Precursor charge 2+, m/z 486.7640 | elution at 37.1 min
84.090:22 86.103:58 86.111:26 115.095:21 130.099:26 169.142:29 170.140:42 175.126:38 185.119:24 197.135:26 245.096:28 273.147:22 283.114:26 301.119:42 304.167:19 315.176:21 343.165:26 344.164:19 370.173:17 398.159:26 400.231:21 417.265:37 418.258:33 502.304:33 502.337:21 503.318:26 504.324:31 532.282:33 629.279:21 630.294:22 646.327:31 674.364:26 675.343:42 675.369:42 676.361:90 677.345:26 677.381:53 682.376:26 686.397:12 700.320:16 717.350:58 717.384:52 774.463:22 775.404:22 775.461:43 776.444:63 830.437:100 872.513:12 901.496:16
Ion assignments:
304.17 → y2
532.28 → y4
646.33 → y5
901.50 → y8
400.23 → y3-NH3
Possible peptides:
#1 AAIANDLER (0.99)
Mods: none
Bond coverage: 4 of 8
Precursor neutral mass: 971.513 Da

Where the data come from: Recorded for this sample: organism: Helicobacter pylori. Cleavage enzyme: trypsin.